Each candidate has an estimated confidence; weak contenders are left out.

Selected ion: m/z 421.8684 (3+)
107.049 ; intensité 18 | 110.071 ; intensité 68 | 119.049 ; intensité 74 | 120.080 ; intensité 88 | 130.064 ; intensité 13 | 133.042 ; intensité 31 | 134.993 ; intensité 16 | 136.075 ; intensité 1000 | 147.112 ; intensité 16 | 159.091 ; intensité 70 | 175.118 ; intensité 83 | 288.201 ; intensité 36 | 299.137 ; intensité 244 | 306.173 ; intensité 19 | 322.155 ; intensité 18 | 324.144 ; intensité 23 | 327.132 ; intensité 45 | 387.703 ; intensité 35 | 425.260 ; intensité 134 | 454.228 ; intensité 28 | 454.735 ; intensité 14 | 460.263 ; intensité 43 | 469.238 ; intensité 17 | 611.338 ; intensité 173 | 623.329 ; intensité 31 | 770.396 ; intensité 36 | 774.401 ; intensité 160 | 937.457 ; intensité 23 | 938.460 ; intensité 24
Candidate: YYYYWHLR, near certain, 99%
PTMs: none | Chemical formula: C65H78N14O13 | Monoisotopic mass: 1262.5873 Da | Precursor error: -3.1 ppm | Protein match: FERM domain-containing protein 6 (FRMD6, Q96NE9) | Protein positions: 130-137 | Taxon: Homo sapiens
Explained peaks: 110.071 is imm H, 136.075 is imm Y, 159.091 is imm W, 175.118 is y1, 288.201 is y2, 299.137 is a2, 306.173 is y4²⁺, 324.144 is WH internal, 327.132 is b2, 387.703 is y5²⁺, 425.260 is y3, 469.238 is y6²⁺, 611.338 is y4, 774.401 is y5, 937.457 is y6, 938.460 is y6 iso1

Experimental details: The sample derives from Homo sapiens. Sample details: material: cultured cells; method: SILAC triplex (light, medium, heavy), Q Exactive HCD DDA; mixed cell types: embryonic stem cells, embryonic stem cell-derived MSC, bone marrow-derived MSC; extract: chromatin-bound protein fraction; fraction: 11. Enzyme: trypsin. The fragments were produced by HCD.